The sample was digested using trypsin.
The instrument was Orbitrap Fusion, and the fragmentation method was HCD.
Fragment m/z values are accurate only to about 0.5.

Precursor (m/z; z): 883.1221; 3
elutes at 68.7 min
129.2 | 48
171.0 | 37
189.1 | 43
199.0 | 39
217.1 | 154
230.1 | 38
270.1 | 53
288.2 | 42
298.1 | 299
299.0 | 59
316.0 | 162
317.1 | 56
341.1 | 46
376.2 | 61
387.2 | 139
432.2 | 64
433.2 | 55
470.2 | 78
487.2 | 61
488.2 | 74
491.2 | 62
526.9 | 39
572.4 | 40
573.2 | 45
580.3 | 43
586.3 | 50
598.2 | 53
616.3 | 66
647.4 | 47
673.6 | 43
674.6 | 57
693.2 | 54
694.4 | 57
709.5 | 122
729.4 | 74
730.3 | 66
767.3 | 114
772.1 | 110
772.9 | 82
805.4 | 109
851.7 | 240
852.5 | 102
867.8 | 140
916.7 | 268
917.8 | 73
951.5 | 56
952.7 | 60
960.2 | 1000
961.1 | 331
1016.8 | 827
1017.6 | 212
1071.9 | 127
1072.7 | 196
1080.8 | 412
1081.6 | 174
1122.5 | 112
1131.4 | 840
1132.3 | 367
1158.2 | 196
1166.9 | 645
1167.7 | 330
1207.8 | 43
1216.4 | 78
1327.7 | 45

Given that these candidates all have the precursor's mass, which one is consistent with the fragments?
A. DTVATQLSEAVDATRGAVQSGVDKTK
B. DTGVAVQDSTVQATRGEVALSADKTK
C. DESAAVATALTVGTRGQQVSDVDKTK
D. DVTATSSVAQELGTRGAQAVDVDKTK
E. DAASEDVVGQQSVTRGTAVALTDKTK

Candidate A. Matching b and y ions: 23 for A, 5 for B, 7 for C, 11 for D and 5 for E.

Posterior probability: 0.99
Fragment ions: y1-H2O at 129.2 | a2 at 189.1 | b2-H2O at 199.0 | b2 at 217.1 | y2-H2O at 230.1 | a3 at 288.2 | b3-H2O at 298.1 | b3 at 316.0 | y3 at 376.2 | b4 at 387.2 | b5-H2O at 470.2 | b5 at 488.2 | y4 at 491.2 | y5-H2O at 572.4 | b6-H2O at 598.2 | b6 at 616.3 | y6 at 647.4 | y14++ at 709.5 | b7 at 729.4 | y15++ at 767.3 | y24-H2O+++ at 805.4 | y17++ at 851.7 | y18++ at 916.7 | y19++ at 960.2 | y20++ at 1016.8 | y21++ at 1080.8 | y22-H2O++ or y22-NH3++ at 1122.5 | y22++ at 1131.4 | y23++ at 1166.9 | y24++ at 1216.4